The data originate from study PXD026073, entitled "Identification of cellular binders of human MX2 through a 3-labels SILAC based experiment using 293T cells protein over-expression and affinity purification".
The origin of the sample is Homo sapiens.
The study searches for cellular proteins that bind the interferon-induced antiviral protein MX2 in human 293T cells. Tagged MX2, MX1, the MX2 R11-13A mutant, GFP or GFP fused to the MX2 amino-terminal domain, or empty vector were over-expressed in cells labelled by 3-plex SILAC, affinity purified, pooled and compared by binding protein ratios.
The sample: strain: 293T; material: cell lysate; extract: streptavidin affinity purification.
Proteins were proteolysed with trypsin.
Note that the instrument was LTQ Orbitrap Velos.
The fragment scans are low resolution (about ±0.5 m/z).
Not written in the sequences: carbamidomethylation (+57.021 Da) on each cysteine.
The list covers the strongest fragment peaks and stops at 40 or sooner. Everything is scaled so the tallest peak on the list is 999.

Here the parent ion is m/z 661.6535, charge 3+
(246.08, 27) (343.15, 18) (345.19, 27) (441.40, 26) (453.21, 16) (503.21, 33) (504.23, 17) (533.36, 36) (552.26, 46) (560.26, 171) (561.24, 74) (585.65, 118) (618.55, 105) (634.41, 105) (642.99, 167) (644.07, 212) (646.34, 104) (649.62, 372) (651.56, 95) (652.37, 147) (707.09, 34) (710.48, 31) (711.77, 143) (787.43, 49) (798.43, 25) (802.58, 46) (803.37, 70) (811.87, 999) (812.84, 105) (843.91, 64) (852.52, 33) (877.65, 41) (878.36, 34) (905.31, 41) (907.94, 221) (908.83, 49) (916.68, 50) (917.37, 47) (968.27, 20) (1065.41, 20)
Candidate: EVK[Label:2H(4)]PEETTCSEHCLQK[Label:2H(4)] 0.99
Modifications: a SILAC label on K3 and a SILAC label on K16
Chemical formula: C80H123[2H]8N23O31S2
Matched intensity: 43%
Backbone bonds with an ion: 7 of 15
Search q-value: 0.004
From protein: Mitochondrial import inner membrane translocase subunit Tim9 (TIMM9, Q9Y5J7)
Position in protein: 40-55
Protein's organism: Homo sapiens
Fragment assignments:
552.26 → y4
345.19 → y5++
905.31 → y7
1065.41 → y8
533.36 → y8++
634.41 → y10++
811.87 → y13++
585.65 → y14+++
441.40 → b4-NH3
787.43 → b13-H2O++
843.91 → b14-H2O++
907.94 → b15-H2O++